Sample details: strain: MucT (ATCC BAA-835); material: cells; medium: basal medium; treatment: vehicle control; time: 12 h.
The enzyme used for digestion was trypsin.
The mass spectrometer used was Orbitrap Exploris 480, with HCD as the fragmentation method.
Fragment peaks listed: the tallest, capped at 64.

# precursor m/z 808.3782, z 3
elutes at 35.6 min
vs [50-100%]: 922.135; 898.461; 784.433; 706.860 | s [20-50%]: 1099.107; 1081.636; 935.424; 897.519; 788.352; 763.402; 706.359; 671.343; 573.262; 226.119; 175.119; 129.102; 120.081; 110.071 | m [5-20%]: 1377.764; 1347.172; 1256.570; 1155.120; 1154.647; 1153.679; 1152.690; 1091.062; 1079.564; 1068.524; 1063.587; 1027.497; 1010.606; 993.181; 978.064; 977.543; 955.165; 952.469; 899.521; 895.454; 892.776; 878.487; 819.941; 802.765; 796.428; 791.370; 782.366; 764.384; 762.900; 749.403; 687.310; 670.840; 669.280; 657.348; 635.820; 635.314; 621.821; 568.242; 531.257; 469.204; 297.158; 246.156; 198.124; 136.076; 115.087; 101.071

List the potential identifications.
{"SDDHLTLLGSQSSFFTNPDDAR": "confident"}

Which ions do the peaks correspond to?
{"101.07": "Q immonium", "110.07": "H immonium", "120.08": "F immonium", "175.12": "y1+", "246.16": "y2+", "568.24": "b5+", "573.26": "y5+", "669.28": "b6+", "687.31": "y6+", "782.37": "b7+", "788.35": "y7+", "895.45": "b8+", "935.42": "y8+", "952.47": "b9+", "1256.57": "y11+"}

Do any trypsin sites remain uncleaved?
None.

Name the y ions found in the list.
y1, y2, y5, y6, y7, y8 and y11.